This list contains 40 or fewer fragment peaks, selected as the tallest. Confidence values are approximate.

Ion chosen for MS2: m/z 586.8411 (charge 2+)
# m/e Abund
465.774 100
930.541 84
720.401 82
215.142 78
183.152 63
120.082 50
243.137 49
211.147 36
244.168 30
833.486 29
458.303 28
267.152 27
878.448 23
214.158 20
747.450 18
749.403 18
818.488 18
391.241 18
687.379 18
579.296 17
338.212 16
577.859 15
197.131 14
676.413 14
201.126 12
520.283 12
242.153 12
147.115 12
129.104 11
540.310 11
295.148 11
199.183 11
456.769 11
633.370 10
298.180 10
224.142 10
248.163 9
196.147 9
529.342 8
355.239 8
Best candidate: IEPLSIEFPK 0.99
PTMs: none | Mass error: +16.0 ppm | Bond coverage: 8 of 9 | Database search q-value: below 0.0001 | Measured neutral mass: 1171.668 Da | Residues whose order the peaks leave open: I1-E2
Ion assignments:
  147.115 y1
  244.168 y2
  391.241 y3
  520.283 y4
  633.370 y5
  720.401 y6
  833.486 y7
  930.541 y8
  465.774 y8 2+
  243.137 b2
  540.310 b5
  129.104 y1-H2O
  456.769 y8-H2O 2+
  215.142 a2
  183.152 int PL-CO
  201.126 int LS
  211.147 int PL
  298.180 int PLS
  687.379 int PLSIEF
  120.082 F immonium
Another precursor seems to contribute: QLLAAFAPITK, 2+, precursor 586.86. Ions: b2 242.153, y2 248.163, b3 355.239, y4 458.303, y5 529.342, y6 676.413, y7 747.450, y8 818.488

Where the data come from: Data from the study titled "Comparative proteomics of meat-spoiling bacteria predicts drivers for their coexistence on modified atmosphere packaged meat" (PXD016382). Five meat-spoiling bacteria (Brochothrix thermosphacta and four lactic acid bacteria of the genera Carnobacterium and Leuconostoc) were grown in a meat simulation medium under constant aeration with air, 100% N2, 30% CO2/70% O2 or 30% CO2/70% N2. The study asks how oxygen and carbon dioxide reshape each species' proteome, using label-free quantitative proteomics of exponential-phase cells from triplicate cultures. Recorded for this sample: material: bacterial cells; medium: meat simulation medium; time: exponential growth phase. Protease used: trypsin. The spectra come from Q Exactive HF-X, and fragmentation was by HCD.